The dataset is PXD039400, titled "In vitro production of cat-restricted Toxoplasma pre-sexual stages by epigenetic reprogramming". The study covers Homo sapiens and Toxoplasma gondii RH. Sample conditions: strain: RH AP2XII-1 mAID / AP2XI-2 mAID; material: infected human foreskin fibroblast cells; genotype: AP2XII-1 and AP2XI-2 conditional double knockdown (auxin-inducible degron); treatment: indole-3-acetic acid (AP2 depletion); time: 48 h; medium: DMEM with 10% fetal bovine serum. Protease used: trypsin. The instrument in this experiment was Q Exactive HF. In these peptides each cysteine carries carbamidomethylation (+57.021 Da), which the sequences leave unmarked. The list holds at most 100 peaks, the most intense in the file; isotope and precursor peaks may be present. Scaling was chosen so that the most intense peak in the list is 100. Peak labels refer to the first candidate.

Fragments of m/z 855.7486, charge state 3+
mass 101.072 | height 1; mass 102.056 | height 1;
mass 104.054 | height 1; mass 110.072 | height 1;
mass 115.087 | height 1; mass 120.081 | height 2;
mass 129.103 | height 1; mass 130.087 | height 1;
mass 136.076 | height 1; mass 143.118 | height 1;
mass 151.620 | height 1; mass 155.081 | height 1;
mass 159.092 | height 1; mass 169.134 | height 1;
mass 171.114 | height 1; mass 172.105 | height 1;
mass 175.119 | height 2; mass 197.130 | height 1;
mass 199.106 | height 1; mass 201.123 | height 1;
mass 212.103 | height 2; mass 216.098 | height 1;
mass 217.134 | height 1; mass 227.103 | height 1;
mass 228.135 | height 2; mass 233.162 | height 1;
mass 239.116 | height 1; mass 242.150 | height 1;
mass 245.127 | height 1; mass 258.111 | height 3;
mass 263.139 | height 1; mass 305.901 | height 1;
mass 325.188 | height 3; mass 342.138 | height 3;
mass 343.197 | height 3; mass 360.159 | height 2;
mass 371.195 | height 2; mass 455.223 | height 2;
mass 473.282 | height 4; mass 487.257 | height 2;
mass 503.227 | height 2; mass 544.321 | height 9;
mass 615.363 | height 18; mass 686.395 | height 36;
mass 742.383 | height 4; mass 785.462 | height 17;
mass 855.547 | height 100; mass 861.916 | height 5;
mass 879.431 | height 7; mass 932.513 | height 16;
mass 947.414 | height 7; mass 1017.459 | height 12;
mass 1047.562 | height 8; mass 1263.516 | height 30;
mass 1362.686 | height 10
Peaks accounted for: a1 = 102.056, immonium M = 104.054, immonium F = 120.081, int(GI-CO) = 143.118, int(GI) = 171.114, y1 = 175.119, int(PF-CO) = 217.134, int(NL) = 228.135, int(AGI) = 242.150, int(PF) = 245.127, b3 = 258.111, a4 = 343.197, int(PFD) = 360.159, b4 = 371.195, y4 = 473.282, y5 = 544.321, y6 = 615.363, y7 = 686.395, y8 = 785.462, y10 = 1047.562
Putative peptide: EAGIPFDKDDDLAMDFVAAAANLR
Chance of being right: 90%
Modified residues: none
Molecular formula: C112H173N29O38S
Mass error: +0.9 ppm
Backbone bonds with an ion: 9 of 23
Protein: ThiF family protein (BN1205_095620, A0A125YS80)
Organism: Toxoplasma gondii
Residues the ladder does not order: E1-G3, P5-M14, D15-F16, A21-L23